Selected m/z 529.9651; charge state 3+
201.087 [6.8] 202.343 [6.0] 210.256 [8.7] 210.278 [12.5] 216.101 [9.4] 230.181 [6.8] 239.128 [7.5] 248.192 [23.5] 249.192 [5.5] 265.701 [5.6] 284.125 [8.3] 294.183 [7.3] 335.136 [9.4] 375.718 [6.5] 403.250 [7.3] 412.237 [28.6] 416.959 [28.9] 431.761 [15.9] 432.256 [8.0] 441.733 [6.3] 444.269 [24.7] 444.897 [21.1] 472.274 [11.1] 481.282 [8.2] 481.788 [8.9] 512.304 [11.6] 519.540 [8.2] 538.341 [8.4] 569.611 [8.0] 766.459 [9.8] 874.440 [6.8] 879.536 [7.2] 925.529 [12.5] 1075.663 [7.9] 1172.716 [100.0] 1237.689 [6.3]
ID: EATNPPVIQEEK(+4)PK(+4)
Match probability: 85%
PTMs: a SILAC label on K12 and a SILAC label on K14
Elemental formula: C69H106[2H]8N18O24
Calculated mass: 1586.8756 Da
Precursor error: -1.3 ppm
Matched intensity: 42%
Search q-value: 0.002
Peak annotations: 201.087 b2, 230.181 y2-H2O, 248.192 y2, 284.125 b3-H2O, 294.183 internal PPV, 431.761 y7-NH3++, 538.341 y9++, 766.459 y6, 879.536 y7, 1075.663 y9, 1172.716 y10

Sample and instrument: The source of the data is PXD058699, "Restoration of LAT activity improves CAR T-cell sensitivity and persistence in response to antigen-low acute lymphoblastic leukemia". The material is from Homo sapiens. Digestion: trypsin. Recorded on Q Exactive HF-X. Note that fragments of known charge are reported as if singly charged.